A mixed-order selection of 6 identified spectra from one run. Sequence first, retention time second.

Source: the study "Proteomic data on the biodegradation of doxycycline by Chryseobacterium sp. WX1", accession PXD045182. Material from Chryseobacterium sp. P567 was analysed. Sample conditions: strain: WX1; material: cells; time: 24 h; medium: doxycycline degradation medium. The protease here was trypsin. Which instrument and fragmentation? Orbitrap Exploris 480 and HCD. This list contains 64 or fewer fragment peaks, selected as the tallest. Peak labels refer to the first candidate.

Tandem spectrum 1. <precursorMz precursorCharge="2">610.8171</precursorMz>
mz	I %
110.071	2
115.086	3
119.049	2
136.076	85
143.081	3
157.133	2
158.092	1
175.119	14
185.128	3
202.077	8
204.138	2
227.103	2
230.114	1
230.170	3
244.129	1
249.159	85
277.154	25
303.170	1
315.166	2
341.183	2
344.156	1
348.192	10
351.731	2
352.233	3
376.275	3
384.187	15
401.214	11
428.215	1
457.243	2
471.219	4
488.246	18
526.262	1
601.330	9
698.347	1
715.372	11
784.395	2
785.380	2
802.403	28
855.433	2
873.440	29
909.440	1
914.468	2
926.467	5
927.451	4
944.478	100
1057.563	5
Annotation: 115.09 internal-AA-CO, 136.08 imm(Y), 143.08 internal-AA, 157.13 internal-IA-CO, 158.09 y1-NH3, 175.12 y1, 185.13 internal-IA, 227.10 internal-PE, 230.11 internal-AAS, 249.16 a2, 277.15 b2, 315.17 internal-SNL, 344.16 internal-AASN, 348.19 b3, 384.19 y3-NH3, 401.21 y3, 428.22 y8-H2O^2+, 471.22 y4-NH3, 488.25 y4, 601.33 y5, 698.35 y6-NH3, 715.37 y6, 784.40 y7-H2O, 785.38 y7-NH3, 802.40 y7, 855.43 y8-H2O, 873.44 y8, 926.47 y9-H2O, 927.45 y9-NH3, 944.48 y9, 1057.56 y10
Candidates, best first: {"YIAASNLSPER": "99%"}
Recorded at 17.1 min

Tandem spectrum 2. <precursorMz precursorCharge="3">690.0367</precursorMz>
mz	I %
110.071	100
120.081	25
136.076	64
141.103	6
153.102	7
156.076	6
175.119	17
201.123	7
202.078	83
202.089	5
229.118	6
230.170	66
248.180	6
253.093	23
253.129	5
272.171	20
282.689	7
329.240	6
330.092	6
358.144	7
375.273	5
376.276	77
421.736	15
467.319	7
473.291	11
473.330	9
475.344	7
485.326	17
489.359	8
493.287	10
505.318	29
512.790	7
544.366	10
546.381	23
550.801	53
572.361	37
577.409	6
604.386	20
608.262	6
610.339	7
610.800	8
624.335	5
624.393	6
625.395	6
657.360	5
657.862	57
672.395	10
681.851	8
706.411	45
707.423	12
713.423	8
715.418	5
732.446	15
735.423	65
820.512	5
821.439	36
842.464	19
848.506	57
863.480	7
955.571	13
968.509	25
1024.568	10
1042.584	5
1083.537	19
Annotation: 110.07 imm(H), 120.08 imm(F), 136.08 imm(Y), 230.17 cleaved tag, 253.09 internal-HD, 329.24 b1, 376.28 y1, 473.29 b3, 489.36 y2, 493.29 b7^2+, 544.37 a4, 546.38 y3, 550.80 b8^2+, 572.36 b4, 610.80 y8^2+, 624.34 b9^2+, 681.85 b10^2+, 706.41 y4, 735.42 b5, 820.51 a6, 821.44 y5, 848.51 b6, 968.51 y6, 1083.54 y7
Candidates, best first: {"[TMT6plex]-VSGVYLHDFN[Deamidated]C[Carbamidomethyl]GLK[TMT6plex]": "99%"}
Recorded at 34.0 min

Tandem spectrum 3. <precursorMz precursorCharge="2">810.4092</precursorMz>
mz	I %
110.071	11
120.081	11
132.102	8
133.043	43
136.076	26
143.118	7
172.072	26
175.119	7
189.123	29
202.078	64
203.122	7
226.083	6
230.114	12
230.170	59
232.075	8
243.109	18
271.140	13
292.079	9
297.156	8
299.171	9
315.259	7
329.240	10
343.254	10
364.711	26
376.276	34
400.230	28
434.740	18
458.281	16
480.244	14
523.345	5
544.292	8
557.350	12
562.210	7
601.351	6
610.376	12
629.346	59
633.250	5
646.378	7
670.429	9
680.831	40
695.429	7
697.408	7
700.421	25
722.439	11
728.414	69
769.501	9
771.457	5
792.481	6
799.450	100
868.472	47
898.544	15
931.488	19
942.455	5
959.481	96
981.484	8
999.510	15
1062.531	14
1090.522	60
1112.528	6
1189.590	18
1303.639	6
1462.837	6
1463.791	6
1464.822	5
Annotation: 132.10 y1, 133.04 imm(C(cam)), 189.12 y2, 230.17 cleaved tag, 243.11 internal-NGA, 271.14 internal-GNV, 299.17 y4-H2O, 315.26 a1, 343.25 b1, 458.28 b2, 601.35 a4, 629.35 b4, 700.42 a5, 728.41 b5, 771.46 a6, 799.45 b6, 931.49 a7, 942.46 b7-NH3, 959.48 b7, 1062.53 a8, 1090.52 b8, 1189.59 b9, 1303.64 b10
Candidates, best first: {"[TMT6plex]-LDGNVAC[Carbamidomethyl]MVNGAGL": "99%"}
Recorded at 39.4 min

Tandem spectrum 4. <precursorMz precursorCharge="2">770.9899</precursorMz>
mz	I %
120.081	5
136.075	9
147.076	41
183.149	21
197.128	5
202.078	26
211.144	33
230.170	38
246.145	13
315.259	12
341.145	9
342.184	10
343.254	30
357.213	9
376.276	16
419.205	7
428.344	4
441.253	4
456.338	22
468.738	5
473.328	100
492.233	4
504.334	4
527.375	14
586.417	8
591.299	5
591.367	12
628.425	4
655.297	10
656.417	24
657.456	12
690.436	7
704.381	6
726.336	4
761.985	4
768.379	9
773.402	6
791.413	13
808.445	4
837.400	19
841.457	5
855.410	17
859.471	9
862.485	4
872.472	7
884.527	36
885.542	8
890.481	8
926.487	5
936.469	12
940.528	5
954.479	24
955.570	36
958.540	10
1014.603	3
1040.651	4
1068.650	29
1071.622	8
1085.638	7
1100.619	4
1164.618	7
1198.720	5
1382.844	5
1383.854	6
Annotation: 183.15 internal-IP-CO, 211.14 internal-IP, 230.17 cleaved tag, 315.26 a1, 343.25 b1, 376.28 y1, 428.34 a2, 456.34 b2, 473.33 y2, 527.38 b3, 586.42 y3, 628.43 a4, 656.42 b4, 761.99 prec-H2O^2+, 884.53 b6, 955.57 b7, 1014.60 y7, 1040.65 a8, 1068.65 b8, 1085.64 y8, 1198.72 y9
Candidates, best first: {"[TMT6plex]-LIAELDAIPK[TMT6plex]": "99%"}
Recorded at 41.6 min

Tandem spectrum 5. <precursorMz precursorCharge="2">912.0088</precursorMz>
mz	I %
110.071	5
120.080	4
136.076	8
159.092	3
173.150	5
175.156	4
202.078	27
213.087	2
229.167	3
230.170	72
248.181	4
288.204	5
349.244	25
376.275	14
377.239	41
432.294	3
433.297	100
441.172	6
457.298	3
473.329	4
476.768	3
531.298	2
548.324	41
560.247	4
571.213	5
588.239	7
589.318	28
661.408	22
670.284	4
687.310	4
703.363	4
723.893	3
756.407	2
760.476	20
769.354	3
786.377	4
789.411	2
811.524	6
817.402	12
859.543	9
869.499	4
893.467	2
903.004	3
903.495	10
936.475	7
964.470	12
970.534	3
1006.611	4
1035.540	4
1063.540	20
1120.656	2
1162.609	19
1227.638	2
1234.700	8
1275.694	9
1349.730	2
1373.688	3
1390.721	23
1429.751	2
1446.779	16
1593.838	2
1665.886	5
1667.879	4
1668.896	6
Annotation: 120.08 imm(F), 213.09 internal-PD, 230.17 cleaved tag, 349.24 a1, 376.28 y1, 377.24 b1, 433.30 y2, 441.17 internal-PDNN, 531.30 y3-NH3, 548.32 y3, 588.24 internal-PDNNF, 589.32 b3, 661.41 y4, 687.31 internal-PDNNFV, 703.36 b4, 723.89 y11^2+, 760.48 y5, 789.41 a5, 817.40 b5, 859.54 y6, 903.00 prec-H2O^2+, 903.50 prec-NH3^2+, 936.48 a6, 964.47 b6, 1006.61 y7, 1035.54 a7, 1063.54 b7, 1120.66 y8, 1162.61 b8, 1234.70 y9, 1275.69 b9, 1349.73 y10, 1373.69 b10-NH3, 1390.72 b10, 1446.78 y11
Candidates, best first: {"[TMT6plex]-FPDNNFVVLN[Deamidated]GK[TMT6plex]": "99%"}
Recorded at 38.5 min

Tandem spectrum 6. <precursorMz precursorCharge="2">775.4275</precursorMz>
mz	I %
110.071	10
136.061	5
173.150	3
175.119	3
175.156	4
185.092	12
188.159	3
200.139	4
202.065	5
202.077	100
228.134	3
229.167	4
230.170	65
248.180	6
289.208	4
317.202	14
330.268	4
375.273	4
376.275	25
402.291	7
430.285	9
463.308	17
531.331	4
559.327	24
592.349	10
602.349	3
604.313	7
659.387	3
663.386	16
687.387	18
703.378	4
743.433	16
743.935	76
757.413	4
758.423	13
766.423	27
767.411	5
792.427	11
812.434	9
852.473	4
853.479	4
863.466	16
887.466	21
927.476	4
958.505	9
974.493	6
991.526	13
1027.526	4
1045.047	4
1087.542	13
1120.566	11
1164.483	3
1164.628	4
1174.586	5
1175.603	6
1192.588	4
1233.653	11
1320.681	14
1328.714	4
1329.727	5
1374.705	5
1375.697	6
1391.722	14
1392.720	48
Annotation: 230.17 cleaved tag, 289.21 a1, 317.20 b1, 376.28 y1, 402.29 a2, 430.29 b2, 463.31 y2, 531.33 a3, 559.33 b3, 592.35 y3, 659.39 a4, 663.39 y4, 687.39 b4, 758.42 b5, 766.42 prec-H2O^2+, 792.43 y5, 863.47 y6, 887.47 b6, 958.51 b7, 974.49 y7-NH3, 991.53 y7, 1087.54 b8, 1120.57 y8, 1174.59 b9, 1233.65 y9
Candidates, best first: {"[TMT6plex]-SLEQAEAESK[TMT6plex]": "99%"}
Recorded at 21.2 min